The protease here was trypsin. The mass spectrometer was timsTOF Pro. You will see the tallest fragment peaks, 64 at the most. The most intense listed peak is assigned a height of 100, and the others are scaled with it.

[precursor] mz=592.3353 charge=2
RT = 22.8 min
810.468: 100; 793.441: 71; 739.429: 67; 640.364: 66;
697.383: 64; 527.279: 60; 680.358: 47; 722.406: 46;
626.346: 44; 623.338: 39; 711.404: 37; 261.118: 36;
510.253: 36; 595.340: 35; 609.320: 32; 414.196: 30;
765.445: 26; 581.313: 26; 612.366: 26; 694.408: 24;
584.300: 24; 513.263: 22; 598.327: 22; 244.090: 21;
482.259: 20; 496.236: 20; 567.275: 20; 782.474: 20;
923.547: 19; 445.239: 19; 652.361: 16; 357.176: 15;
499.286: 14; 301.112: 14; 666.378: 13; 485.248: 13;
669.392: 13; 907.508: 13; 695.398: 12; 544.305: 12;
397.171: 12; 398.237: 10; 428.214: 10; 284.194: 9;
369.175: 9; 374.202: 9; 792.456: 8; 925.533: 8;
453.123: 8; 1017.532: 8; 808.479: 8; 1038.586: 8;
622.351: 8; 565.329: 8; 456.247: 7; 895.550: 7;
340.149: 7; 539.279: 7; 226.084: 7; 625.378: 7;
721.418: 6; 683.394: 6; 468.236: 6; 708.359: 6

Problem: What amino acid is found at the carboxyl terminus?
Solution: Residue: glutamine (Q).

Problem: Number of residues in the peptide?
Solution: 11 amino acid residues.

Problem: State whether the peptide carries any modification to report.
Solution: No modification to report.

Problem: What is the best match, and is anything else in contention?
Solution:
1. LLGNELVAINQ, probability 99%

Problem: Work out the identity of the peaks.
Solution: y(2) (261.118), y(3) (374.202), y(4) (445.239), y(5) (544.305), b(3) (284.194), b(4) (398.237), b(5) (527.279), b(6) (640.364), b(7) (739.429), b(8) (810.468), b(9) (923.547), y(2)-17 (244.090), y(3)-17 (357.176), y(4)-17 (428.214), b(5)-17 (510.253), b(6)-18 (622.351), b(6)-17 (623.338), b(7)-18 (721.418), b(7)-17 (722.406), b(8)-18 (792.456), b(8)-17 (793.441), a(5) (499.286), a(6) (612.366), a(8) (782.474), a(9) (895.550), internal-GNE (301.112), internal-LGNE (414.196)

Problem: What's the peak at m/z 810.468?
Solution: m/z 810.468 is assigned as b(8), that is, the first 8 residues (LLGNELVA), charge 1+.